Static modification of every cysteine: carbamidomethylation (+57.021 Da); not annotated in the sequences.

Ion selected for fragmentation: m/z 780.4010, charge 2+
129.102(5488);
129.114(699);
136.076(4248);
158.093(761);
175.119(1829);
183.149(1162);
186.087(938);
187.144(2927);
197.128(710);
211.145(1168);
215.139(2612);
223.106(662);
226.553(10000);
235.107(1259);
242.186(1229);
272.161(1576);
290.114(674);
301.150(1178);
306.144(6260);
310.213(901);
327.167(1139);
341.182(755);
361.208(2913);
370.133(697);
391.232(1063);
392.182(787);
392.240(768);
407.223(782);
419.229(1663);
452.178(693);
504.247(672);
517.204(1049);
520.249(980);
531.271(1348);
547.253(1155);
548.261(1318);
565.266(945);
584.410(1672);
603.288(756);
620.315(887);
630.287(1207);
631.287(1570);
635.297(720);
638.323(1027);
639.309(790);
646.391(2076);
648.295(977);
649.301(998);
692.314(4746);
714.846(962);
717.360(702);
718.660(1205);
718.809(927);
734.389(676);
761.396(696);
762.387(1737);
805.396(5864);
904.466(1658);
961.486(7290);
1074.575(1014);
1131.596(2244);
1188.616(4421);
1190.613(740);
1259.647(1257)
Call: VSNAGGLGVIGSGAMNR, 99%
PTMs: none
Mass error: -0.7 ppm
Bond coverage: 11 of 16
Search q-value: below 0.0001
Protein match: Enoyl-(Acyl-carrier-protein) reductase II (Ferpe_0889, H9UBV8)
Residues: 36-52
Specificity: one end was not made by the enzyme
Ion assignments: 961.486 (y10+), 805.396 (y8+), 692.314 (y7+), 1188.616 (y13+), 1131.596 (y12+), 175.119 (y1+), 904.466 (y9+), 548.261 (y5+), 1259.647 (y14+), 301.150 (b3+), 638.323 (b8-H2O+), 1074.575 (y11+), 186.087 (internal AGG), 639.309 (b8-NH3+), 158.093 (y1-NH3+), 635.297 (y6+), 129.114 (R immonium)

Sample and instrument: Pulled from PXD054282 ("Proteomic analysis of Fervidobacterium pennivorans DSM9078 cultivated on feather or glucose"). The specimen is from Fervidobacterium pennivorans DSM 9078. Sample conditions: strain: DSM 9078; genome: CP003260. Proteins were subjected to digestion with trypsin. Mass spectrometer: Orbitrap Exploris 480.